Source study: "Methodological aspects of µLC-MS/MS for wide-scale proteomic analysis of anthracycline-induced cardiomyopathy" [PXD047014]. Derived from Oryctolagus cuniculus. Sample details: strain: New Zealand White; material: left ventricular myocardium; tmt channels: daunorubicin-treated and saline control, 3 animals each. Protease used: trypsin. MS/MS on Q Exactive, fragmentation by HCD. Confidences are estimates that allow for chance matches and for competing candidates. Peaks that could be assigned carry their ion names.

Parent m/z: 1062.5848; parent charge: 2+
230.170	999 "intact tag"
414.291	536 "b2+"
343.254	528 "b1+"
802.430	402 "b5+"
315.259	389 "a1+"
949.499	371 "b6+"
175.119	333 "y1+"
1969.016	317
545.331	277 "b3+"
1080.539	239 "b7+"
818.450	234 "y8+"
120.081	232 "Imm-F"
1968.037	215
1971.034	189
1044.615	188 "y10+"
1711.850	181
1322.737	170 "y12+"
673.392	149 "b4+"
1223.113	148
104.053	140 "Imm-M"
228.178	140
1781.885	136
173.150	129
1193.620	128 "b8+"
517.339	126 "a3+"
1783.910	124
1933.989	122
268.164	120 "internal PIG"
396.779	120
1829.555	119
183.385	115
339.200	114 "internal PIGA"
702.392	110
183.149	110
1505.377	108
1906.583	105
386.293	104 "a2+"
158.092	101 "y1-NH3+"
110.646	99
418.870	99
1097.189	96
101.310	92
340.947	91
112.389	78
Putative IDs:
1. (tmt)-LAMQEFMILPIGAASFR [0.99]
Modified residues: a TMT 6/10/11-plex tag on the N-terminus
Formula: C95[13C]4H159N22[15N]O24S2
Precursor mass error: +3.6 ppm
Intensity explained: 66%
Cleavages seen: 10 of 16
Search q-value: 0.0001
Protein's organism: Oryctolagus cuniculus
Observed mass: 2123.155 Da
Order taken from the database: P10-F16